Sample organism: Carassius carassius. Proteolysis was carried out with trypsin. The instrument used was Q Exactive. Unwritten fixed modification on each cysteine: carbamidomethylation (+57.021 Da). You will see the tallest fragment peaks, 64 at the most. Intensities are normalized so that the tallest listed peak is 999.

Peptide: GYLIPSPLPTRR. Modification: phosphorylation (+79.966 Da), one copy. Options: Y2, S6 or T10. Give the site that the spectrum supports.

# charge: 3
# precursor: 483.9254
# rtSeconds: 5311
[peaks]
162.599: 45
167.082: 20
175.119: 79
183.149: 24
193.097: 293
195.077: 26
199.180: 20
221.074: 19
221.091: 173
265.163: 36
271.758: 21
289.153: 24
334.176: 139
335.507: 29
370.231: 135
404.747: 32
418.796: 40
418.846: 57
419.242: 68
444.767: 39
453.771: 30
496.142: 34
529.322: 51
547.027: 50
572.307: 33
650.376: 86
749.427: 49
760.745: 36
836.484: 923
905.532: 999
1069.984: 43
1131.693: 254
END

The ions b2 at 221.091 and b3 at 334.176 fit S6 and not Y2. On the basis of y4++ at 265.163, y6++ at 370.231 and y4 at 529.322, the site that fits is S6, not T10. The modified residue is S6: GYLIPS[Phospho]PLPTRR.

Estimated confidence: 99%
What each peak is: 175.119 y1, 193.097 a2, 221.091 b2, 265.163 y4++, 334.176 b3, 370.231 y6++, 404.747 y7-H3PO4++, 529.322 y4, 905.532 y8-H3PO4, 1131.693 y10-H3PO4